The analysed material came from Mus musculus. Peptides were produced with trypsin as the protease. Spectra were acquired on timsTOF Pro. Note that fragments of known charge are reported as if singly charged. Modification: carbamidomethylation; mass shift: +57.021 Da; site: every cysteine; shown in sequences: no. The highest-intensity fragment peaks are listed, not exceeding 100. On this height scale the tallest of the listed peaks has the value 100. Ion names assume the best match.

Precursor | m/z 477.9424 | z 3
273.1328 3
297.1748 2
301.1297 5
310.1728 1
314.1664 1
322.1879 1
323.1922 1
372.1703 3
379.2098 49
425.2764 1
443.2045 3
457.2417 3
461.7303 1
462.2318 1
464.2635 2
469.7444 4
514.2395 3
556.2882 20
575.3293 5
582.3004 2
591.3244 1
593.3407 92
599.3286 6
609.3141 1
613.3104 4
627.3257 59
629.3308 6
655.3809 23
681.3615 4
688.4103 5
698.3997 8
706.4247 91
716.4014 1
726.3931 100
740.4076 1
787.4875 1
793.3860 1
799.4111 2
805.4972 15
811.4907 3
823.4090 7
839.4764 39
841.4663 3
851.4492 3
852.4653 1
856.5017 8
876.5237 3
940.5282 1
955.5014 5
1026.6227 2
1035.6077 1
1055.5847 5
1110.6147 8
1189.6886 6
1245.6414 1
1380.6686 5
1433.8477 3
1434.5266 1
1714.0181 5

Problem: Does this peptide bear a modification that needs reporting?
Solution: Yes, it bears hydroxyisobutyrylation on K9.

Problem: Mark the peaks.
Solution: 322.1879 = y(2), 379.2098 = y(3), 593.3407 = y(4), 297.1748 = y(4)^2+, 706.4247 = y(5), 805.4972 = y(6), 876.5237 = y(7), 301.1297 = b(2), 372.1703 = b(3), 443.2045 = b(4), 556.2882 = b(5), 627.3257 = b(6), 314.1664 = b(6)^2+, 726.3931 = b(7), 839.4764 = b(8), 575.3293 = y(4)-18, 609.3141 = b(6)-18, 1035.6077 = b(9)-18, 273.1328 = a(2), 599.3286 = a(6), 698.3997 = a(7)

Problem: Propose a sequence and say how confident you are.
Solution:
- YHAALAVIK(+86.04)GFR, probability 0.90

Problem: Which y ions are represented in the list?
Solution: y2, y3, y4, y5, y6 and y7.